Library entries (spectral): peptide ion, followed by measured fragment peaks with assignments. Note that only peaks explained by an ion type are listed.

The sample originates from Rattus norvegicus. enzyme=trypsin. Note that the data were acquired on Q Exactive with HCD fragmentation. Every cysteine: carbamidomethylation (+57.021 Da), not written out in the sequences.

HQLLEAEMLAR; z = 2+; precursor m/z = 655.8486
* 175.12:100 "y(1)"
* 249.10:33 "b(2)-NH3"
* 266.12:68 "b(2)"
* 342.22:51 "y(3)-NH3"
* 361.20:21 "b(3)-H2O"
* 379.21:13 "b(3)"
* 490.28:12 "y(4)"
* 690.36:27 "y(6)"
* 819.41:23 "y(7)"
* 932.49:45 "y(8)"
* 1045.57:84 "y(9)"
* 1155.64:22 "y(10)-H2O"
* 1156.61:13 "y(10)-NH3"
* 1173.63:29 "y(10)"
Probability correct: 0.99

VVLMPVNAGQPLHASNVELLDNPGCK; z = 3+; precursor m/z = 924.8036
* 169.13:23 "PV-CO internal"
* 171.15:39 "a(2)"
* 197.13:10 "PV internal"
* 199.14:100 "b(2)"
* 201.11:16 "MP-CO internal"
* 229.10:15 "MP internal"
* 307.14:8 "y(2)"
* 311.17:12 "PVN internal"
* 312.23:89 "b(3)"
* 344.20:7 "VLM internal"
* 461.22:38 "y(4)"
* 567.29:16 "PVNAGQ internal"
* 575.26:25 "y(5)"
* 690.29:12 "y(6)"
* 803.36:11 "y(7)"
* 882.44:8 "y(16)++"
* 916.45:10 "y(8)"
* 1045.49:10 "y(9)"
* 1067.51:9 "y(20)++"
* 1165.58:42 "y(22)++"
* 1345.63:12 "y(12)"
* 1553.72:11 "y(14)"
* 1763.88:21 "y(16)"
Probability correct: 0.90

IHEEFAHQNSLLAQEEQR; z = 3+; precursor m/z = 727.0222
* 158.09:10 "y(1)-NH3"
* 175.12:39 "y(1)"
* 223.16:31 "a(2)"
* 251.15:100 "b(2)"
* 303.18:26 "y(2)"
* 380.19:15 "b(3)"
* 561.26:18 "y(4)"
* 588.26:20 "b(10)-H2O++"
* 597.27:15 "b(10)++"
* 689.33:33 "y(5)"
* 743.34:9 "y(6)-NH3"
* 760.36:80 "y(6)"
* 836.41:9 "a(7)"
* 864.40:11 "b(7)"
* 956.44:10 "y(16)-NH3++"
* 964.95:14 "y(16)++"
* 965.46:20 "y(16)++ 13C"
* 986.52:20 "y(8)"
* 1073.56:25 "y(9)"
* 1187.61:34 "y(10)"
* 1315.65:19 "y(11)"
Probability correct: 0.99